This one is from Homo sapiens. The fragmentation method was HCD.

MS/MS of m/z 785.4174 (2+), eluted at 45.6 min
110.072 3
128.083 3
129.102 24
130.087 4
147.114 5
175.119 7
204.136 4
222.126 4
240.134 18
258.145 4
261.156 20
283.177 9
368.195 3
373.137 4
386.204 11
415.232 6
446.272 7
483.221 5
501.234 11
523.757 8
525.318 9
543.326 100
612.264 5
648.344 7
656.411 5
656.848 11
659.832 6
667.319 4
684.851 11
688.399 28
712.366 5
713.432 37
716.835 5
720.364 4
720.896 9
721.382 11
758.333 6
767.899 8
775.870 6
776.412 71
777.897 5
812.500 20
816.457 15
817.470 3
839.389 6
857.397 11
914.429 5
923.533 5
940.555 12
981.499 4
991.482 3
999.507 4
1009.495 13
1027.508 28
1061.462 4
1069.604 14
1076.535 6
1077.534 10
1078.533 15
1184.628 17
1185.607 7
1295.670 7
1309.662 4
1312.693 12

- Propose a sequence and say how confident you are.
  1) EKQDEQVGLPGKGGK: 99%

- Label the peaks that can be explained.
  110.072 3 ?
128.083 3 ?
129.102 24 y1-H2O
130.087 4 y1-NH3
147.114 5 y1
175.119 7 ?
204.136 4 y2
222.126 4 ?
240.134 18 b2-H2O
258.145 4 b2
261.156 20 y3
283.177 9 internal-PGK
368.195 3 b3-H2O
373.137 4 internal-QDE
386.204 11 b3
415.232 6 ?
446.272 7 y5
483.221 5 b4-H2O
501.234 11 b4
523.757 8 ?
525.318 9 ?
543.326 100 y6
612.264 5 b5-H2O
648.344 7 ?
656.411 5 y7
656.848 11 y13++
659.832 6 ?
667.319 4 ?
684.851 11 ?
688.399 28 ?
712.366 5 b14++
713.432 37 y8
716.835 5 ?
720.364 4 ?
720.896 9 y14++
721.382 11 ?
758.333 6 b6
767.899 8 ?
775.870 6 ?
776.412 71 precursor-H2O++
777.897 5 ?
812.500 20 y9
816.457 15 ?
817.470 3 ?
839.389 6 b7-H2O
857.397 11 b7
914.429 5 b8
923.533 5 y10-NH3
940.555 12 y10
981.499 4 ?
991.482 3 ?
999.507 4 a9
1009.495 13 b9-H2O
1027.508 28 b9
1061.462 4 ?
1069.604 14 y11
1076.535 6 ?
1077.534 10 ?
1078.533 15 ?
1184.628 17 y12
1185.607 7 ?
1295.670 7 y13-NH3
1309.662 4 ?
1312.693 12 y13

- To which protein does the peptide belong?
  DNA topoisomerase 2-alpha (TOP2A, P11388), residues 1185 to 1199.

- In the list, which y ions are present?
  y1, y2, y3, y5, y6, y7, y8, y9, y10, y11, y12, y13 and y14.